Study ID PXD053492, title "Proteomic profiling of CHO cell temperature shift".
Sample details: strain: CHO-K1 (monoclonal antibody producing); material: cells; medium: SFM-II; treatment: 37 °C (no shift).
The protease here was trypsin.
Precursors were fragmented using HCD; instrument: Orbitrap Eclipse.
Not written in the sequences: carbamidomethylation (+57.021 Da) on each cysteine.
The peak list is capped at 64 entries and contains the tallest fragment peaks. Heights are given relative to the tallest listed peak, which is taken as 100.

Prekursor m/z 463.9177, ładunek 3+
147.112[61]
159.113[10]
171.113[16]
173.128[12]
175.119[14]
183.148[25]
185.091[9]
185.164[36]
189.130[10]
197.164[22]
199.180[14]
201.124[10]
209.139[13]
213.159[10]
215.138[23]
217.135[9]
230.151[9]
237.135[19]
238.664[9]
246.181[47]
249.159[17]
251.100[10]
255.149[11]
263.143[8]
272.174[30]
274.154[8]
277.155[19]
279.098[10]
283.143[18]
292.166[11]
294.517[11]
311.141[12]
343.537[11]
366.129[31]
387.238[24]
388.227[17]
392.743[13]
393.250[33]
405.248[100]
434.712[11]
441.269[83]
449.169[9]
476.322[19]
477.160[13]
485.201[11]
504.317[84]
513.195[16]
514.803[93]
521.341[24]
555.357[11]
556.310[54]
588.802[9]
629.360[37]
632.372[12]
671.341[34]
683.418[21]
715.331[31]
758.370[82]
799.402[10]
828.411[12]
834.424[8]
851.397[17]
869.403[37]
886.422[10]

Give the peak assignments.
147.11,y1
185.16,int. IV-CO
213.16,int. IV
246.18,y2
249.16,int. YI-CO
251.10,int. DY-CO
274.15,b2-H2O
277.16,int. YI
279.10,int. DY
283.14,int. YF-CO
292.17,b2
311.14,int. YF
366.13,int. SDY
387.24,b3-H2O
388.23,b3-NH3
393.25,y3
405.25,b3
434.71,y7-H2O(2+)
476.32,a4
504.32,b4
513.20,int. SDYF
556.31,y4
632.37,b5
671.34,y5
758.37,y6
834.42,b7
869.40,y7-NH3
886.42,y7

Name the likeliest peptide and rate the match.
KYIVQSDYFVK
Assignment confidence: very high
Competing matches: none

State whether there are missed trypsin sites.
1 (after K1).

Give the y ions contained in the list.
y1, y2, y3, y4, y5, y6 and y7.